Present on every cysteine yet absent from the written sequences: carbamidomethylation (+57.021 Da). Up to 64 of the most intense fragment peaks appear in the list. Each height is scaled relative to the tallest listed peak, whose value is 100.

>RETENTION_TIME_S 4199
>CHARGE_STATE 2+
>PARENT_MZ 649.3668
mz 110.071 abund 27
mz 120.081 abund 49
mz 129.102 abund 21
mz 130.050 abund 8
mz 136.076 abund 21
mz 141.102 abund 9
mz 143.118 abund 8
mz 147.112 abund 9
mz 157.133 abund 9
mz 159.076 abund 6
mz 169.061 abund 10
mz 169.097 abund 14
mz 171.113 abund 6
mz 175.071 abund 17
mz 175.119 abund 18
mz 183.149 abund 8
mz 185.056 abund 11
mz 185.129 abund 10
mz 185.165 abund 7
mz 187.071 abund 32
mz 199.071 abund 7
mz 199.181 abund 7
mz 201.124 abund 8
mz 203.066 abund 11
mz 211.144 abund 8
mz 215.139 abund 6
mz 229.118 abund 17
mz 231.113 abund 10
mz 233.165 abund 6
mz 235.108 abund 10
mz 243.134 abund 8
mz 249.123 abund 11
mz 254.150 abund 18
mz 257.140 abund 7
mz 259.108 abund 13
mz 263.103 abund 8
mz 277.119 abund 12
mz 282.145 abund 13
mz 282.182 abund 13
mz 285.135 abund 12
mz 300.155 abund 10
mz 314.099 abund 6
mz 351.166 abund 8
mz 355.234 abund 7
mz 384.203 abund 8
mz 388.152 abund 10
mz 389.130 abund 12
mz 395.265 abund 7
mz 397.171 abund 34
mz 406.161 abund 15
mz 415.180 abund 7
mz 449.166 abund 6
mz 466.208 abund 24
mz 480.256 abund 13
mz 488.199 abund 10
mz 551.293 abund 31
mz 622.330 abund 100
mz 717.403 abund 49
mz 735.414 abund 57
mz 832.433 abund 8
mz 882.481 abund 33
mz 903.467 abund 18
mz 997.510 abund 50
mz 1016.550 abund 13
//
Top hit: APLLADPLANFR
Match confidence: very strong, 99%
Other possibilities: none
PTMs: none; Molecular formula: C60H96N16O16; Calculated mass: 1296.7190 Da; Error: +0.0 ppm; Share of listed intensity explained: 19%; Bond coverage: 6 of 11
Peak identities:
| m/z | ion |
|---|---|
| 120.081 | immonium F |
| 717.403 | y6 |
| 175.119 | y1 |
| 903.467 | y8 |
| 169.097 | b2 |
| 1016.550 | y9 |
| 282.182 | b3 |
| 141.102 | a2 |
| 832.433 | y7 |
| 395.265 | b4 |
Looks chimeric with: EGIDFIAASFAR/2 at m/z 648.83, with b2 187.071, b3 300.155, b4 415.180, y4 480.256, y5 551.293, y6 622.330, y7 735.414, y8 882.481, y9 997.510

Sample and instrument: Digestion of the proteins employed trypsin. Acquisition: HCD on Orbitrap Exploris 480.